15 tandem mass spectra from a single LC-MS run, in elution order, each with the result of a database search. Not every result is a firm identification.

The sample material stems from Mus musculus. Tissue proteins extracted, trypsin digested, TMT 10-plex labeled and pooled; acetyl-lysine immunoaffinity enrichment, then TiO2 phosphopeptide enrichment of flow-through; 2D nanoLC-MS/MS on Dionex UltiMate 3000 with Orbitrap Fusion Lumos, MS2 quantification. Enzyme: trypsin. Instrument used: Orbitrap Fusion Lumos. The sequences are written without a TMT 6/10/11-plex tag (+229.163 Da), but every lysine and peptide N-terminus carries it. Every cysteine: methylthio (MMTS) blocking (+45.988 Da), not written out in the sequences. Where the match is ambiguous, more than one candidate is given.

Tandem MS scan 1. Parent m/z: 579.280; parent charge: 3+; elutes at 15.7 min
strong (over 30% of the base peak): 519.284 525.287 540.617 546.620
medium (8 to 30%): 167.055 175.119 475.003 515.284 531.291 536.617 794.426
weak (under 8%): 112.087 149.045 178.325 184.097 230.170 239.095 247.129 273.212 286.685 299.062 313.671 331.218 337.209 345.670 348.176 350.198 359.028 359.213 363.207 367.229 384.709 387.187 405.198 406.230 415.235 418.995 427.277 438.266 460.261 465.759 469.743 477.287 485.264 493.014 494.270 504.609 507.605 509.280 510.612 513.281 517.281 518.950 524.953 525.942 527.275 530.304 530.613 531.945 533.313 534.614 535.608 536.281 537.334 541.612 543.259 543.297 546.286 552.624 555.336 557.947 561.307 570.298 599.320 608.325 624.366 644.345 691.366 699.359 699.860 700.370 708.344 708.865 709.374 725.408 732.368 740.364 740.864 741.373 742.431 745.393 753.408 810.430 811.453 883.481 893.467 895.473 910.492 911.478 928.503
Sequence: ETTM(+15.99)TSS(+79.97)TQIRR (about even); ETTM(+15.99)TS(+79.97)STQIRR (less likely)
Labelled peaks, taking the likeliest candidate:
* 546.620 = parent-H3PO4+++
* 175.119 = y1+
* 561.307 = b3+
* 337.209 = y5++
* 644.345 = b4-CH4SO+
* 415.235 = y7-H3PO4++
* 543.297 = b3-H2O+
* 557.947 = parent-CH4SO+++
* 230.170 = cleaved tag
* 359.213 = b1+
* 331.218 = y2+
* 460.261 = b2+
* 745.393 = b5-CH4SO+
* 708.344 = b4+
* 732.368 = b11-H3PO4++
* 427.277 = y3-NH3+
* 533.313 = a3+
* 555.336 = y4-NH3+
* 112.087 = R-NH3 immonium
* 286.685 = y4++
* 742.431 = y6-H3PO4+
* 465.759 = y8-H3PO4++

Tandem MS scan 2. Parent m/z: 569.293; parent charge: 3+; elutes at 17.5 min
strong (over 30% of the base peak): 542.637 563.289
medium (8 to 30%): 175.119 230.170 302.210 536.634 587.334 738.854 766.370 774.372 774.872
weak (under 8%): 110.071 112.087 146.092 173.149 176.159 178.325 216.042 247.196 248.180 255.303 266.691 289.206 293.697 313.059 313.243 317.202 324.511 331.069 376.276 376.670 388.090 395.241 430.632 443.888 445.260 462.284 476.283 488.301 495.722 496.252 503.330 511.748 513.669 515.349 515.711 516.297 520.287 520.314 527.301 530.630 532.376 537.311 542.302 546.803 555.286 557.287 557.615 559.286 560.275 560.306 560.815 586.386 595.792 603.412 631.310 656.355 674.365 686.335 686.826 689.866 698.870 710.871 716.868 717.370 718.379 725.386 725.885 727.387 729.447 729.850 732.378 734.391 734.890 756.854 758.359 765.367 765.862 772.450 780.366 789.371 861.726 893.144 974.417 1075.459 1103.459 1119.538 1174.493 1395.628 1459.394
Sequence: SQAASY(+79.97)GEAKR (almost certain)
Chemical formula: C64[13C]8H119N18[15N]2O25P
Labelled peaks:
* 563.289 = parent-H2O+++
* 536.634 = parent-H3PO4+++
* 230.170 = cleaved tag
* 302.210 = y3++
* 175.119 = y1+
* 587.334 = b4+
* 516.297 = b3+
* 686.826 = y10-NH3++
* 216.042 = Y(ph) immonium
* 631.310 = y9++
* 445.260 = b2+
* 772.450 = y5-NH3+
* 595.792 = y8++
* 317.202 = b1+
* 1103.459 = b8+
* 586.386 = y3-NH3+
* 674.365 = b5+
* 515.349 = y2-NH3+
* 974.417 = b7+
* 266.691 = y2++
* 656.355 = b5-H2O+
* 395.241 = y5++
* 1119.538 = y7+
* 112.087 = R-NH3 immonium
* 686.335 = y10-H2O++
* 388.090 = internal SY(+79.97)G
* 560.275 = y7++
* 293.697 = y3-NH3++
* 289.206 = a1+
* 1174.493 = b9+
* 532.376 = y2+
* 1075.459 = a8+
* 603.412 = y3+
* 488.301 = a3+

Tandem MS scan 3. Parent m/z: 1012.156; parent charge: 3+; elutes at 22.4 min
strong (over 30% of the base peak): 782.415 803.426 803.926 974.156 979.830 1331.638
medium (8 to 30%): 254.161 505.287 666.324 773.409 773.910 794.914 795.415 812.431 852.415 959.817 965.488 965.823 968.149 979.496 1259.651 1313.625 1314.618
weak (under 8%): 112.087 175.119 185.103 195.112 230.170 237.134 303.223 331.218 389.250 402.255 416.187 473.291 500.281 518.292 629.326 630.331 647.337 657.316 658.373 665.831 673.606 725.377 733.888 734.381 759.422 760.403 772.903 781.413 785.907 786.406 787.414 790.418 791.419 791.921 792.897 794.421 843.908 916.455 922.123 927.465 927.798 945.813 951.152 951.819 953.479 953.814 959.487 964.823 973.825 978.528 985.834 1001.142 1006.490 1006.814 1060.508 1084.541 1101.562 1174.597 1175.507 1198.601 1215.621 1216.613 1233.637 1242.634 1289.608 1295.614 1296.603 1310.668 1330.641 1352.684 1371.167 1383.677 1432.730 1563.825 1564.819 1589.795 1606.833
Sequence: TAAGQEESGRDPRPAT(+79.97)PSGGREETLR (highly likely)
Chemical formula: C117[13C]4H202N40[15N]O48P
Labelled peaks:
* 1331.638 = b11+
* 666.324 = b11++
* 1314.618 = b11-NH3+
* 852.415 = y15++
* 1313.625 = b11-H2O+
* 979.496 = parent-H3PO4+++
* 230.170 = cleaved tag
* 1101.562 = y10+
* 916.455 = b7+
* 175.119 = y1+
* 1216.613 = b10+
* 402.255 = b2+
* 787.414 = b6+
* 473.291 = b3+
* 658.373 = b5+
* 657.316 = b11-H2O++
* 786.406 = y6-NH3+
* 331.218 = b1+
* 1352.684 = y13-H3PO4+
* 500.281 = y4-H2O+
* 416.187 = internal SGRD
* 518.292 = y4+
* 629.326 = y5-H2O+
* 1084.541 = y10-NH3+
* 389.250 = y3+
* 303.223 = a1+
* 843.908 = y15-NH3++
* 647.337 = y5+
* 792.897 = b13++
* 1060.508 = b9+
* 759.422 = a6+
* 112.087 = R-NH3 immonium
* 1198.601 = b10-H2O+

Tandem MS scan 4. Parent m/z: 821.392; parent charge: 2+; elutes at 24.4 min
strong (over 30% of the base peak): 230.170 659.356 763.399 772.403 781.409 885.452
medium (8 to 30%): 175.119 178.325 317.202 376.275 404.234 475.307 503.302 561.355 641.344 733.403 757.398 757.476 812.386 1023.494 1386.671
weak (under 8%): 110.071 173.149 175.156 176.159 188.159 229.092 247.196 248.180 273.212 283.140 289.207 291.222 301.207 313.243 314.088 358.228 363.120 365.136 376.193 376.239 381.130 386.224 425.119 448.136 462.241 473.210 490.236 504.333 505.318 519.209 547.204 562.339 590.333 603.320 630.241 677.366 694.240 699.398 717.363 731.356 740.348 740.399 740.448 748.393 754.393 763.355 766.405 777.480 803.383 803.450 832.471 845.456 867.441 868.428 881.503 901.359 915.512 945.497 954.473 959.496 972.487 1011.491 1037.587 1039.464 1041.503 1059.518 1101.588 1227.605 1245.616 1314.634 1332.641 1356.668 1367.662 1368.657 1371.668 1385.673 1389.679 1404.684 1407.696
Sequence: SSVSS(+79.97)PANLNNSR (highly likely)
Chemical formula: C60[13C]4H110N20[15N]O27P
Labelled peaks:
* 772.403 = parent-H3PO4++
* 885.452 = y8+
* 230.170 = cleaved tag
* 659.356 = b5-H3PO4+
* 503.302 = b3+
* 404.234 = b2+
* 317.202 = b1+
* 175.119 = y1+
* 812.386 = parent-H2O++
* 475.307 = a3+
* 590.333 = b4+
* 1041.503 = y10-H3PO4+
* 1227.605 = y12-H3PO4+
* 603.320 = y5+
* 868.428 = y8-NH3+
* 717.363 = y6+
* 954.473 = y9-H3PO4+
* 562.339 = a4+
* 490.236 = y4+
* 376.239 = a2+
* 289.207 = a1+
* 283.140 = internal PAN
* 1039.464 = b8+
* 473.210 = y4-NH3+
* 867.441 = y8-H2O+
* 376.193 = y3+
* 386.224 = b2-H2O+

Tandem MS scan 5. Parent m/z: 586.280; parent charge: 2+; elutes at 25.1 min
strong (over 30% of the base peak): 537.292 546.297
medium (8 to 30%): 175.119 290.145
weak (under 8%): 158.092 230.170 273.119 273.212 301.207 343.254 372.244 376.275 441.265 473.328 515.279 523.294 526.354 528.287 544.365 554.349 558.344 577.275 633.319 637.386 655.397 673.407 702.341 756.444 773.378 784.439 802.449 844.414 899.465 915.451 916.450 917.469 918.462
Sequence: AAS(+79.97)LTEDR (almost certain)
Chemical formula: C42[13C]4H80N12[15N]O20P
Labelled peaks:
* 537.292 = parent-H3PO4++
* 175.119 = y1+
* 290.145 = y2+
* 899.465 = b7-H3PO4+
* 784.439 = b6-H3PO4+
* 230.170 = cleaved tag
* 441.265 = b3-H3PO4+
* 554.349 = b4-H3PO4+
* 655.397 = b5-H3PO4+
* 633.319 = y5+
* 301.207 = b1+
* 372.244 = b2+
* 773.378 = y7-H3PO4+
* 577.275 = parent-H2O++
* 273.119 = y2-NH3+
* 273.212 = a1+
* 158.092 = y1-NH3+
* 702.341 = y6-H3PO4+

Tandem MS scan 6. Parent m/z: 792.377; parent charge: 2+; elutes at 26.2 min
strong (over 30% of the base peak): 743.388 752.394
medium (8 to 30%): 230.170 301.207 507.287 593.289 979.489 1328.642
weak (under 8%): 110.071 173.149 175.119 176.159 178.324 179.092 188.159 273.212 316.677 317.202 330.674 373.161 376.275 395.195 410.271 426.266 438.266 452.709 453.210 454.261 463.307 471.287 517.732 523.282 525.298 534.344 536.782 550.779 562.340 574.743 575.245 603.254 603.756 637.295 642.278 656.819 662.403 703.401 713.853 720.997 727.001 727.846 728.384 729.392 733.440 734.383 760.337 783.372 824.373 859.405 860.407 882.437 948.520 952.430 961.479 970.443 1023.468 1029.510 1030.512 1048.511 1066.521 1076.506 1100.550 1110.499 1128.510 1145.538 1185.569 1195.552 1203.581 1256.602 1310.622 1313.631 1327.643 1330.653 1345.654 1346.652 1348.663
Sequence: AHS(+79.97)PCAQASK (almost certain)
Chemical formula: C57[13C]8H109N16[15N]2O21PS2
Labelled peaks:
* 743.388 = parent-H3PO4++
* 979.489 = y7+
* 507.287 = b3-H3PO4+
* 230.170 = cleaved tag
* 301.207 = b1+
* 593.289 = y9-H3PO4++
* 438.266 = b2+
* 1048.511 = y8-H3PO4+
* 376.275 = y1+
* 273.212 = a1+
* 534.344 = y3+
* 1185.569 = y9-H3PO4+
* 463.307 = y2+
* 110.071 = H immonium
* 662.403 = y4+
* 733.440 = y5+
* 410.271 = a2+
* 783.372 = parent-H2O++
* 882.437 = y6+
* 952.430 = b7-H3PO4+
* 824.373 = b6-H3PO4+
* 961.479 = y7-H2O+
* 1023.468 = b8-H3PO4+
* 1110.499 = b9-H3PO4+
* 642.278 = y9++

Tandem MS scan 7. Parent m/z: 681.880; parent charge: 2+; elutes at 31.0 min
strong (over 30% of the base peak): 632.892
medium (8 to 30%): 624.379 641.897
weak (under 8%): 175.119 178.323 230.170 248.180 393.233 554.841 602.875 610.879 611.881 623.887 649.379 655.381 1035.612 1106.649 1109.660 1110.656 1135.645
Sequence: YLS(+79.97)KTGR (about even); YLSKT(+79.97)GR (less likely)
Labelled peaks, taking the likeliest candidate:
* 632.892 = parent-H3PO4++
* 230.170 = cleaved tag
* 175.119 = y1+
* 393.233 = b1+

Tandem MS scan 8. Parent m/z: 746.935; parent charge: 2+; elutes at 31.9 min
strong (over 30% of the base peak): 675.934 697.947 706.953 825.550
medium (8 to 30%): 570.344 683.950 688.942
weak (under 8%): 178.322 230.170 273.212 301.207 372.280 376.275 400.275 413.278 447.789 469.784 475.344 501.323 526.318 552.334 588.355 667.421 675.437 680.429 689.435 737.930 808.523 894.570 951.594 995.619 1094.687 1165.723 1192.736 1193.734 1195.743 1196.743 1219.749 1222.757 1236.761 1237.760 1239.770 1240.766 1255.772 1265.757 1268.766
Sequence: AVTS(+79.97)PPRVK (almost certain)
Chemical formula: C58[13C]8H116N15[15N]2O19P
Labelled peaks:
* 697.947 = parent-H3PO4++
* 825.550 = y5+
* 570.344 = b4-H3PO4+
* 230.170 = cleaved tag
* 413.278 = y5++
* 301.207 = b1+
* 400.275 = b2+
* 376.275 = y1+
* 273.212 = a1+
* 808.523 = y5-NH3+
* 995.619 = y7-H3PO4+
* 501.323 = b3+
* 372.280 = a2+
* 737.930 = parent-H2O++
* 447.789 = y6-H3PO4++
* 894.570 = y6-H3PO4+
* 475.344 = y2+
* 1094.687 = y8-H3PO4+

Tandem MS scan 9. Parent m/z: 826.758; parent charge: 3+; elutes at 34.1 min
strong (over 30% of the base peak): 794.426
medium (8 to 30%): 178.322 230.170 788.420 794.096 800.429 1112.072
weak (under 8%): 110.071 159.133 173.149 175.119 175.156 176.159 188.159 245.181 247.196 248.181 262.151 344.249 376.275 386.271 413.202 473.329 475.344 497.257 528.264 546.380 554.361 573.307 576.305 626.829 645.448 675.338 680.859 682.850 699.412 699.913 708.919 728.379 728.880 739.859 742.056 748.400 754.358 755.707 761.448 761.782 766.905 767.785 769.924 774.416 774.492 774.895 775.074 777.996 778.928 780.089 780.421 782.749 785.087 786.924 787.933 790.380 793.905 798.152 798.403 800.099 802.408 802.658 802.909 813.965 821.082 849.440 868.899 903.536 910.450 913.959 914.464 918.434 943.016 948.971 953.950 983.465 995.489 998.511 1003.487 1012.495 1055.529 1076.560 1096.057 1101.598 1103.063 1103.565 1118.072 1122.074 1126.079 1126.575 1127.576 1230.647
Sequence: RVS(+79.97)ELEKDSAAAGEQHGR (almost certain)
Chemical formula: C94[13C]8H171N30[15N]2O37P
Labelled peaks:
* 794.096 = parent-H3PO4+++
* 230.170 = cleaved tag
* 983.465 = y10+
* 110.071 = H immonium
* 175.119 = y1+
* 699.913 = b8-H3PO4++ isotope
* 699.412 = b8-H3PO4++
* 386.271 = b1+
* 821.082 = parent-NH3+++
* 914.464 = y15++ isotope
* 728.880 = y12++ isotope
* 497.257 = y4+
* 913.959 = y15++
* 413.202 = y8++
* 728.379 = y12++
* 748.400 = b8++
* 554.361 = b3-H3PO4+
* 754.358 = y7+
* 1055.529 = b15++
* 849.440 = y14++
* 813.965 = b11-H3PO4++

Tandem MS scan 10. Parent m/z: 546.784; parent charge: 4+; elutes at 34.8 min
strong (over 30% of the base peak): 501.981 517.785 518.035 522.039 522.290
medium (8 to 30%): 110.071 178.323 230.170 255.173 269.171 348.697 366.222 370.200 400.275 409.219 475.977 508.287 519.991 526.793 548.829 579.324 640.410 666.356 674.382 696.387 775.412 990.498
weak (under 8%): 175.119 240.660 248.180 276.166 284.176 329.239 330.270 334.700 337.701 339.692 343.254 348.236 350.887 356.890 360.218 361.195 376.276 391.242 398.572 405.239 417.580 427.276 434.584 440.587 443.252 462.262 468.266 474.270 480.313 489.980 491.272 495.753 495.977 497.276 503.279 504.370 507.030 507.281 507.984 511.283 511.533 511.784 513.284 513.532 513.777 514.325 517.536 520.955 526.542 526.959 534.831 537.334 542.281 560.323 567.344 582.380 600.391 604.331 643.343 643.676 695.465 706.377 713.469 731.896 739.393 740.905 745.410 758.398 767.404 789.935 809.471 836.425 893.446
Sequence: VAHSDKPGS(+79.97)TSAVSFR (highly likely)
Chemical formula: C86[13C]8H153N24[15N]2O31P
Labelled peaks:
* 522.290 = parent-H3PO4++++
* 548.829 = b6++
* 230.170 = cleaved tag
* 400.275 = b2+
* 370.200 = b5++
* 409.219 = y3+
* 508.287 = y4+
* 269.171 = b3++
* 990.498 = y10-H3PO4+
* 110.071 = H immonium
* 579.324 = y5+
* 366.222 = b6+++
* 775.412 = y13-H3PO4++
* 666.356 = y6+
* 674.382 = y11-H3PO4++
* 739.393 = b5+
* 175.119 = y1+
* 731.896 = y12-H3PO4++
* 893.446 = y9-H3PO4+
* 495.753 = y10-H3PO4++
* 329.239 = b1+
* 361.195 = b5-H2O++
* 542.281 = parent-H2O++++
* 767.404 = y7+
* 537.334 = b3+
* 398.572 = b7+++
* 789.935 = b12-H3PO4++
* 417.580 = b8+++
* 836.425 = y8-H3PO4+
* 560.323 = internal SDK

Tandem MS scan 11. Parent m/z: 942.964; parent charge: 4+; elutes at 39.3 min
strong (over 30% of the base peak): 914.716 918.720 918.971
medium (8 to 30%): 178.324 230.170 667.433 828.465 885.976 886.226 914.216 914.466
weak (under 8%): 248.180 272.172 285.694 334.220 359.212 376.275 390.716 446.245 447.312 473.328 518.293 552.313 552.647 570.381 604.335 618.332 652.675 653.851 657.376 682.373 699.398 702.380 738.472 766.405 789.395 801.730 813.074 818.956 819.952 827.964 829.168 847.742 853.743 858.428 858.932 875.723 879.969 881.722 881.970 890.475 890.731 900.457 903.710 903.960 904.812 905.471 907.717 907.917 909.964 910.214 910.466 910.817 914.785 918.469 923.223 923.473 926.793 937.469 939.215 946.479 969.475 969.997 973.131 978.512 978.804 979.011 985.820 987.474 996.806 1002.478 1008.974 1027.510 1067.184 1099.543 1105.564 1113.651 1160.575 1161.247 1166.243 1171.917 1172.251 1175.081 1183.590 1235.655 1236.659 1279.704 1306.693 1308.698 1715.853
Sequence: ESPRPPAAAEAPAGS(+79.97)DGEDGGRRDFVEAPPPK (almost certain)
Chemical formula: C153[13C]8H253N44[15N]2O56P
Labelled peaks:
* 230.170 = cleaved tag
* 667.433 = y4+
* 828.465 = y13++ isotope
* 618.332 = b10++
* 827.964 = y13++
* 473.328 = y2+
* 570.381 = y3+
* 858.932 = b16-H3PO4++ isotope
* 376.275 = y1+
* 653.851 = b11++
* 858.428 = b16-H3PO4++
* 1008.974 = b19-H3PO4++
* 738.472 = y5+
* 699.398 = b4+
* 969.997 = y16-NH3++
* 552.647 = y13+++ isotope
* 652.675 = y16+++
* 1235.655 = b10+
* 359.212 = b1+
* 682.373 = b4-NH3+
* 285.694 = y3++
* 818.956 = y13-H2O++
* 978.512 = y16++
* 1113.651 = y8+
* 552.313 = y13+++
* 446.245 = b2+
* 1306.693 = b11+
* 766.405 = b14++
* 1715.853 = b16-H3PO4+
* 334.220 = y4++
* 702.380 = b12++
* 918.469 = parent-H3PO4++++
* 518.293 = b8++
* 1027.510 = y17-NH3++

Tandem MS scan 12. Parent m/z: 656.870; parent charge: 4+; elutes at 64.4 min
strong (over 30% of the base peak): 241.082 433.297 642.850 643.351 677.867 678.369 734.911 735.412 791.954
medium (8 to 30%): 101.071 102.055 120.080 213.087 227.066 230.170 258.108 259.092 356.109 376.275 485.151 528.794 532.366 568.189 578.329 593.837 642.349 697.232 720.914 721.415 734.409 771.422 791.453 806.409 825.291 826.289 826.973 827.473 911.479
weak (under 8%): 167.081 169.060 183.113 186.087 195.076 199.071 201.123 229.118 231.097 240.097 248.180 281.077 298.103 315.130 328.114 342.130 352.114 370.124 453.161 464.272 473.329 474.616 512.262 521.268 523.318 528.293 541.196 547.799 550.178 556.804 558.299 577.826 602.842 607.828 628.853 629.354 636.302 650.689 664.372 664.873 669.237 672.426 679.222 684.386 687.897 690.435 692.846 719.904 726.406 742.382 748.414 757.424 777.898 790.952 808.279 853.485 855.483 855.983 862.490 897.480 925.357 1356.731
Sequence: SAAAATS(+79.97)PAPHLVAGPLLGTVGK (more likely than not); SAAAAT(+79.97)SPAPHLVAGPLLGTVGK (less likely)
Labelled peaks, taking the likeliest candidate:
* 433.297 = y2+
* 806.409 = b15++
* 230.170 = cleaved tag
* 376.275 = y1+
* 911.479 = b17++
* 532.366 = y3+
* 771.422 = b7-H3PO4+
* 690.435 = y5+
* 692.846 = b12++
* 742.382 = b13++
* 672.426 = y5-H2O+
* 777.898 = b14++
* 757.424 = b15-H3PO4++
* 684.386 = b6-H2O+
* 862.490 = b17-H3PO4++
* 636.302 = b11++

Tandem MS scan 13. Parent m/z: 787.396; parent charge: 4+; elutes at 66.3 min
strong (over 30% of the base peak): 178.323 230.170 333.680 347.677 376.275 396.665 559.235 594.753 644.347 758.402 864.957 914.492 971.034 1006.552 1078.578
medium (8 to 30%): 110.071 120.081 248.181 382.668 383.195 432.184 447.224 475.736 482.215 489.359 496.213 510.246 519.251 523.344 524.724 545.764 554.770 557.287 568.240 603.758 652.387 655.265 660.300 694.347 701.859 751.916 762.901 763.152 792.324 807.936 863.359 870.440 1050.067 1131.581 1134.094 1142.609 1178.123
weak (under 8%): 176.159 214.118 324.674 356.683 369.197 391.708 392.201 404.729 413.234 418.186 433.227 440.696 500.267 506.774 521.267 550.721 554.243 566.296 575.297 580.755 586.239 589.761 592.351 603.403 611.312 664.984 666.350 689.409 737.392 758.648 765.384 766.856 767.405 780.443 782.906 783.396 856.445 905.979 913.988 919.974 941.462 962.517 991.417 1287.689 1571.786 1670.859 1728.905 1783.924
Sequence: NS(+79.97)SGHAQGSAIVNVLDRPGPCQNLK (more likely than not); NSS(+79.97)GHAQGSAIVNVLDRPGPCQNLK (less likely)
Labelled peaks, taking the likeliest candidate:
* 914.492 = y14++
* 864.957 = y13++
* 1078.578 = y18++
* 396.665 = b5++
* 594.753 = b10-H2O++
* 644.347 = y9++
* 230.170 = cleaved tag
* 971.034 = y15++
* 376.275 = y1+
* 758.402 = y11++
* 347.677 = b5-H3PO4++
* 1006.552 = y16++
* 559.235 = b9-H2O++
* 1142.609 = y19++
* 807.936 = y12++
* 110.071 = H immonium
* 554.770 = b10-H3PO4++
* 1050.067 = y17++
* 603.758 = b10++
* 557.287 = b4-H3PO4+
* 447.224 = b7-H3PO4++
* 496.213 = b7++
* 1131.581 = y8+
* 524.724 = b8++
* 763.152 = parent-H3PO4++++ isotope
* 762.901 = parent-H3PO4++++
* 432.184 = b6++
* 1134.094 = y19-NH3++
* 519.251 = b9-H3PO4++
* 383.195 = b6-H3PO4++
* 475.736 = b8-H3PO4++
* 701.859 = y10++
* 792.324 = b5+
* 694.347 = b5-H3PO4+
* 660.300 = b11++
* 568.240 = b9++
* 655.265 = b4+
* 1178.123 = y20++
* 489.359 = y2+
* 863.359 = b6+
* 856.445 = y13-NH3++
* 566.296 = y8++
* 765.384 = b6-H3PO4+
* 611.312 = b11-H3PO4++
* 603.403 = y3+
* 413.234 = b2-H3PO4+
* 905.979 = y14-NH3++
* 214.118 = internal VN
* 500.267 = b3-H3PO4+
* 1287.689 = y9+
* 962.517 = y15-NH3++
* 767.405 = b14-H3PO4++
* 991.417 = b7+
* 766.856 = b13++
* 1728.905 = y13+

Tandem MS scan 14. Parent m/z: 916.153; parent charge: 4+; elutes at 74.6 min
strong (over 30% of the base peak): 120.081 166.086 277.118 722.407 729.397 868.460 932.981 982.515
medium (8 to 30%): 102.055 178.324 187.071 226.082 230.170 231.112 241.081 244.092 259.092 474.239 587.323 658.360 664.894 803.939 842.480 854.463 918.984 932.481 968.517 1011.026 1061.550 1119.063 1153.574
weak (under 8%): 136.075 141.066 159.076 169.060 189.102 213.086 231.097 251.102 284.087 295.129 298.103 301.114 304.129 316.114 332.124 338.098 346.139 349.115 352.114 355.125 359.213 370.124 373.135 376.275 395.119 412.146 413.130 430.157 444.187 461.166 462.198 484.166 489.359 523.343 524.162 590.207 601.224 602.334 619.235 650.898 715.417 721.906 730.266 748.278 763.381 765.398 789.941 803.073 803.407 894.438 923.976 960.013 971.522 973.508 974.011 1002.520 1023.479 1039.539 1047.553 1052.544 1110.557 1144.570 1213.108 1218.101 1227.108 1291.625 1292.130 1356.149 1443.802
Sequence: EDLAALEKDYEEVGTDS(+79.97)FEEENEGEEF (highly likely); EDLAALEKDYEEVGT(+79.97)DSFEEENEGEEF (less likely)
Chemical formula: C149[13C]8H232N31[15N]2O65P
Labelled peaks, taking the likeliest candidate:
* 932.981 = b12++
* 120.081 = F immonium
* 722.407 = b9++
* 982.515 = b13++
* 868.460 = b11++
* 166.086 = y1+
* 277.118 = y2-H2O+
* 729.397 = b5+
* 658.360 = b4+
* 474.239 = b2+
* 1011.026 = b14++
* 803.939 = b10++
* 102.055 = E immonium
* 241.081 = internal EE-H2O
* 664.894 = b8++
* 259.092 = internal EE
* 230.170 = cleaved tag
* 587.323 = b3+
* 244.092 = internal EN
* 187.071 = internal EG
* 1153.574 = b17-H3PO4++
* 1119.063 = b16++
* 842.480 = b6+
* 1061.550 = b15++
* 226.082 = internal EN-H2O
* 971.522 = b7+
* 1292.130 = b19-H3PO4++ isotope
* 1052.544 = b15-H2O++
* 298.103 = internal EGE-H2O
* 355.125 = internal EEN-H2O
* 316.114 = internal EGE
* 974.011 = b13-NH3++
* 159.076 = internal GT
* 923.976 = b12-H2O++
* 359.213 = b1+
* 373.135 = internal EEN
* 295.129 = y2+
* 231.097 = internal EE-CO
* 973.508 = b13-H2O++
* 1291.625 = b19-H3PO4++
* 301.114 = internal NEG
* 1356.149 = b20-H3PO4++
* 136.075 = Y immonium
* 430.157 = internal ENEG
* 1227.108 = b18-H3PO4++
* 715.417 = internal LEKD
* 1002.520 = b14-NH3++
* 765.398 = internal EKDY
* 602.334 = internal EKD
* 1110.557 = b16-NH3++
* 1443.802 = b9+
* 141.066 = internal GT-H2O
* 169.060 = internal EG-H2O

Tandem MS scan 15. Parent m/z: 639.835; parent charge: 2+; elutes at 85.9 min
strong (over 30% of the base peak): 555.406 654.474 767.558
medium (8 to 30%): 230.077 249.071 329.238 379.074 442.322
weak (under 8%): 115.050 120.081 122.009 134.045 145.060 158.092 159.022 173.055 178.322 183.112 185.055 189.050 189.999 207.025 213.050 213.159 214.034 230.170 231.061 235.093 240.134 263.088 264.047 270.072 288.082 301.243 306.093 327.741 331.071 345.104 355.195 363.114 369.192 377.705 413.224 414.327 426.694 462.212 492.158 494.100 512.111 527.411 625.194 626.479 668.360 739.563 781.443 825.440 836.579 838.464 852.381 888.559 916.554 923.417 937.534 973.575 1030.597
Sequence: VLLVLCGGDD (almost certain)
Chemical formula: C52[13C]4H96N11[15N]O17S2
Labelled peaks:
* 654.474 = b4+
* 555.406 = b3+
* 767.558 = b5+
* 442.322 = b2+
* 249.071 = y2+
* 329.238 = b1+
* 230.077 = internal GGD
* 379.074 = internal CGGD
* 134.045 = y1+
* 207.025 = internal CG
* 264.047 = internal CGG
* 626.479 = a4+
* 173.055 = internal GD
* 230.170 = cleaved tag
* 916.554 = b6+
* 231.061 = y2-H2O+
* 345.104 = y4-H2O+
* 527.411 = a3+
* 363.114 = y4+
* 301.243 = a1+
* 973.575 = b7+
* 739.563 = a5+
* 306.093 = y3+
* 235.093 = internal LC-CO
* 115.050 = internal GG
* 288.082 = y3-H2O+
* 512.111 = y5+
* 1030.597 = b8+
* 145.060 = internal GD-CO
* 263.088 = internal LC
* 414.327 = a2+
* 494.100 = y5-H2O+
* 888.559 = a6+
* 213.159 = internal LV
* 625.194 = y6+